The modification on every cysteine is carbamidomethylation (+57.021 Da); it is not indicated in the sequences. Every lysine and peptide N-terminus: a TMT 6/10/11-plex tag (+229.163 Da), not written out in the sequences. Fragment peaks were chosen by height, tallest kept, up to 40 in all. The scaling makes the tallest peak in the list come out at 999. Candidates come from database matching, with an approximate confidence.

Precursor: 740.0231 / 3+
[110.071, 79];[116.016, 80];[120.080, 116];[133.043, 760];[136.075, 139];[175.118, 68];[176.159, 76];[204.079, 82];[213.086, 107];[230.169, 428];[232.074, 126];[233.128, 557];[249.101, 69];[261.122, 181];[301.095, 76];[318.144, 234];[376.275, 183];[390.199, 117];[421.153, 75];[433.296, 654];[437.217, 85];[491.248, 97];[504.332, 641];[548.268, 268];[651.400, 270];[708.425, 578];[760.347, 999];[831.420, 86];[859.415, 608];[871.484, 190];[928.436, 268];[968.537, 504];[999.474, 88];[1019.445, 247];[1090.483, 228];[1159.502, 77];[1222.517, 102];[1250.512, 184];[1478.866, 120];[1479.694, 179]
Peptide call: CTGPDVCACPYGFAGK, 99%
Mods: only the fixed ones
Elemental formula: C90[13C]8H150N22[15N]2O28S3
Calculated monoisotopic mass: 2217.0423 Da
Mass error: +2.3 ppm
Matched intensity: 87%
Bonds covered: 14 of 15
From protein: EGF-like domain-containing protein (NEMVEDRAFT_v1g24372, A7SBY7)
Residues: 106-121
Neutral mass: 2217.047 Da
Fragment matches:
m/z 760.347: b5
m/z 133.043: imm C(cam)
m/z 433.296: y2
m/z 504.332: y3
m/z 859.415: b6
m/z 708.425: y5
m/z 233.128: internal PY-CO
m/z 968.537: y7
m/z 230.169: intact tag
m/z 651.400: y4
m/z 548.268: b3
m/z 1019.445: b7
m/z 318.144: internal PYG
m/z 1090.483: b8
m/z 871.484: y6
m/z 1250.512: b9
m/z 376.275: y1
m/z 261.122: internal PY
m/z 136.075: imm Y
m/z 232.074: internal CA
m/z 390.199: b1
m/z 120.080: imm F
m/z 213.086: internal PD
m/z 1222.517: a9
m/z 491.248: b2
m/z 831.420: a6
m/z 204.079: internal CA-CO
m/z 421.153: internal CPY

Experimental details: Sample source (organism): Nematostella vectensis. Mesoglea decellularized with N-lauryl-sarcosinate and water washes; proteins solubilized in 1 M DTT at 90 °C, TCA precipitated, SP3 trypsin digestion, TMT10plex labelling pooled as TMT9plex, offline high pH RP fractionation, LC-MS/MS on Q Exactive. The digesting enzyme was trypsin. The spectra were recorded on Q Exactive.